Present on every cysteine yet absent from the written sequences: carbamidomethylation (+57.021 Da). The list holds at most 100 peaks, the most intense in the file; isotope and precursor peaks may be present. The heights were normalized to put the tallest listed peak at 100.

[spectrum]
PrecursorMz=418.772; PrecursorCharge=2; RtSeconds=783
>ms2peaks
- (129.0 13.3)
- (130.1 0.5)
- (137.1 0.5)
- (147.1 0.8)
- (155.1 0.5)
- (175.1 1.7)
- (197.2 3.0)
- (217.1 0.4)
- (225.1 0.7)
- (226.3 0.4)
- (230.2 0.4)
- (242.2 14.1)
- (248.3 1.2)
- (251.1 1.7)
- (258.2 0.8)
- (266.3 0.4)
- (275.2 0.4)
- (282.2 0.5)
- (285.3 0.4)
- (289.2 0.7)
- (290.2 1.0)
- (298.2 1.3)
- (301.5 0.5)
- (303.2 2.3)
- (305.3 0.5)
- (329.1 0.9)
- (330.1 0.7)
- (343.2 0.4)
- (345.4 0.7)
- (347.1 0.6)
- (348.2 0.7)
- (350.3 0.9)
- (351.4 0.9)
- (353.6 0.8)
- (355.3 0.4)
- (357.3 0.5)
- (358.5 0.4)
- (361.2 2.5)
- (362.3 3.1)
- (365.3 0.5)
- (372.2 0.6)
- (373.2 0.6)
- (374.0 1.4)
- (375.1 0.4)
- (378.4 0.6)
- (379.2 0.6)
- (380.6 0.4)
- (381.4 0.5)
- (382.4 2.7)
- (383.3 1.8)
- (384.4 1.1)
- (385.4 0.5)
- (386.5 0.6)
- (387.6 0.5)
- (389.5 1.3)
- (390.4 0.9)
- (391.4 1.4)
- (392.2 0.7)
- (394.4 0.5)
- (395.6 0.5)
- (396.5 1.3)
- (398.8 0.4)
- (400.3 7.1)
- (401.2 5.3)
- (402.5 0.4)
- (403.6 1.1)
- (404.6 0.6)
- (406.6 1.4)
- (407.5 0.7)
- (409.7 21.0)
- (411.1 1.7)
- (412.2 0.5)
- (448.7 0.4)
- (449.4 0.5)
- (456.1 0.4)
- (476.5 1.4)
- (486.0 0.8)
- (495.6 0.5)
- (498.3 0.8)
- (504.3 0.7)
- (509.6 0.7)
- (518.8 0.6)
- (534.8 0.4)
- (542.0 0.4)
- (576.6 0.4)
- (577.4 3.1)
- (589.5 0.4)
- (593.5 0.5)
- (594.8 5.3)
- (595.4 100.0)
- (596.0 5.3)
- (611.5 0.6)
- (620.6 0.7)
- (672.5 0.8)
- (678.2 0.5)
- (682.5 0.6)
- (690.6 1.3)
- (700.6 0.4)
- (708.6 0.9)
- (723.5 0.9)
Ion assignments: y5 = 595.4, precursor-H2O 2+ = 409.7, b2 = 242.2, y1-H2O = 129.0, y5-H2O = 577.4, y6 2+ = 362.3, y3 = 361.2
Hits: {"IKPHITK": 0.99}
Observed mass: 835.529 Da

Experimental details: The sample was taken from Staphylococcus aureus subsp. aureus str. Newman. The protein sample was treated with trypsin for digestion. Fragmentation mode: CID. Low-resolution MS/MS; allow 0.5 m/z on fragment masses.